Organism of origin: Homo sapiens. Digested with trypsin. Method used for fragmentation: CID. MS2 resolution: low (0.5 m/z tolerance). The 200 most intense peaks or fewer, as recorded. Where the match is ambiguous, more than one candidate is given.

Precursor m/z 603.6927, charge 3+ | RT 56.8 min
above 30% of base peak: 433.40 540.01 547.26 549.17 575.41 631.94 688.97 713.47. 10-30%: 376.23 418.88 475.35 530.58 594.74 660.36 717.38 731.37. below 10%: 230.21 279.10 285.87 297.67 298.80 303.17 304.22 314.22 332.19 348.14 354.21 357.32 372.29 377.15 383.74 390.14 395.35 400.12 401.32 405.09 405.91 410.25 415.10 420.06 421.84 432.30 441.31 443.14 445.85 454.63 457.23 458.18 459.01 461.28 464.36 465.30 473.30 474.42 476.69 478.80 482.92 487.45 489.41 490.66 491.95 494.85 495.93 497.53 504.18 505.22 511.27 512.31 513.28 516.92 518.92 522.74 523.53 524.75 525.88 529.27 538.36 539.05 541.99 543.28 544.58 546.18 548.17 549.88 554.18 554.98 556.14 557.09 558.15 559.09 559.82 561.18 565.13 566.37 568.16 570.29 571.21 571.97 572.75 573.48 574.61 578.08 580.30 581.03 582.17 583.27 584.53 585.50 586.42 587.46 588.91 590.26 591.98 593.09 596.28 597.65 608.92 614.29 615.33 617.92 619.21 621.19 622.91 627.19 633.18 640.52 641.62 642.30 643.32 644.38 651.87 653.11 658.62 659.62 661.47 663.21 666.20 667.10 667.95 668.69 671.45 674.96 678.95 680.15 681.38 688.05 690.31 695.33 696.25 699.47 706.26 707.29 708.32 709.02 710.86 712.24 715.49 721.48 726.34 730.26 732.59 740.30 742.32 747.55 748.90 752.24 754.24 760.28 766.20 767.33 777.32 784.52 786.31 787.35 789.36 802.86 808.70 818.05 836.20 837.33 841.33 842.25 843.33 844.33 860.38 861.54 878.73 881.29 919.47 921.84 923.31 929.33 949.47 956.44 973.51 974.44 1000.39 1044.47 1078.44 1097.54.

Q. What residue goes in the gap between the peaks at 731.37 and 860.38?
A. The difference is 129.01, which corresponds to glutamate (E), residue mass 129.04.

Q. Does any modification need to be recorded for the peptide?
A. Yes, modified as follows: a TMT 6/10/11-plex tag on the N-terminus and a TMT 6/10/11-plex tag on K12.

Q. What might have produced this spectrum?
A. [TMT6plex]-NLHLELEALNGK[TMT6plex] [0.99]

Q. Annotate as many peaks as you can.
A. 376.23: y1+; 433.40: y2+; 547.26: y3+; 660.36: y4+; 731.37: y5+; 860.38: y6+; 354.21: b4++; 418.88: b5++; 475.35: b6++; 540.01: b7++; 575.41: b8++; 631.94: b9++; 688.97: b10++; 717.38: b11++; 529.27: y3-H2O+; 643.32: y4-NH3+; 713.47: y5-H2O+; 377.15: y1+ M+1; 548.17: y3+ M+1; 644.38: y4-NH3+ M+1; 661.47: y4+ M+1; 861.54: y6+ M+1

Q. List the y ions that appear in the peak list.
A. y1, y2, y3, y4, y5 and y6.

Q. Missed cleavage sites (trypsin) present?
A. No.

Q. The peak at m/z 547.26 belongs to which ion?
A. mz=547.26; ion=y3+; description=the last 3 residues (NGK), charge 1+

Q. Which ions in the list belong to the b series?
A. b4, b5, b6, b7, b8, b9, b10 and b11.